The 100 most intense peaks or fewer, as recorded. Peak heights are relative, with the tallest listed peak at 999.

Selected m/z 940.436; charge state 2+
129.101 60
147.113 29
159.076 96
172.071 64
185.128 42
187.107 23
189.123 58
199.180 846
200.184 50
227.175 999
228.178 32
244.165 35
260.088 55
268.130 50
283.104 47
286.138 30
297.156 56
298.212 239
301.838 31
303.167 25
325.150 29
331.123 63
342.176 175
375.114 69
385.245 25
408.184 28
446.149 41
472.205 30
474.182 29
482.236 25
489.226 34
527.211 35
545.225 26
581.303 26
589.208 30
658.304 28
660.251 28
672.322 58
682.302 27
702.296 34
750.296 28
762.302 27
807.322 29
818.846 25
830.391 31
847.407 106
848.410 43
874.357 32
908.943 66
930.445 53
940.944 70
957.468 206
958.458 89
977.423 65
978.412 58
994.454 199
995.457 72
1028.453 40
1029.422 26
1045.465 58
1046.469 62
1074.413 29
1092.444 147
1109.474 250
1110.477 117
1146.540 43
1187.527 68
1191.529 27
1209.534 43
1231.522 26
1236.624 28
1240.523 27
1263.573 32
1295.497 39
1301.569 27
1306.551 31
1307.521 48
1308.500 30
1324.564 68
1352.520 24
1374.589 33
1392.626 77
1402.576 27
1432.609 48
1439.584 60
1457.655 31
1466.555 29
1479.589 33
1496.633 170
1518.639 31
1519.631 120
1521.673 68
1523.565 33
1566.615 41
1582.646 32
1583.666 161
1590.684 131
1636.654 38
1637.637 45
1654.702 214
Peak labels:
m/z 159.076: int. AS
m/z 172.071: int. GN
m/z 185.128: int. LA
m/z 189.123: y2
m/z 199.180: a2
m/z 200.184: a2 iso1
m/z 227.175: b2
m/z 228.178: b2 iso1
m/z 260.088: int. SGD
m/z 286.138: y3-NH3
m/z 298.212: b3
m/z 303.167: y3
m/z 331.123: int. ASGD
m/z 342.176: y4-H2O
m/z 375.114: int. SGDD
m/z 385.245: b4
m/z 472.205: y5-NH3
m/z 489.226: y5
m/z 672.322: b7
m/z 702.296: y7-NH3
m/z 818.846: y16-NH3++
m/z 830.391: y8-NH3
m/z 847.407: y8
m/z 848.410: y8 iso1
m/z 977.423: y9-NH3
m/z 994.454: y9
m/z 995.457: y9 iso1
m/z 1092.444: y10-NH3
m/z 1109.474: y10
m/z 1110.477: y10 iso1
m/z 1191.529: y11-NH3
m/z 1306.551: y12-NH3
m/z 1374.589: b13-NH3
m/z 1582.646: y15
m/z 1636.654: y16-NH3
Proposed sequence: ILASGDDVDM(+15.99)KTEEGNGL - 99%
Modified residues: oxidation on M10; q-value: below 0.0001; Protein match: Cleavage and polyadenylation specificity factor subunit 5 (SMACR_01968, A0A8S8ZQR3); Organism: Sordaria macrospora; Order not shown by the fragments: G5-D7, K11-E13, E14-G15, G17-L18

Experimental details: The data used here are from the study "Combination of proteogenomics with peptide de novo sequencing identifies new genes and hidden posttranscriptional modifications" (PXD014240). The sample was sourced from Sordaria macrospora. Recorded for this sample: strain: R19027 (wild type); genotype: wild type; genome: PRJNA391581; material: mycelium; time: 7 days; medium: BMM liquid medium; method: trypsin digestion, pH 8. Digestion enzyme: trypsin.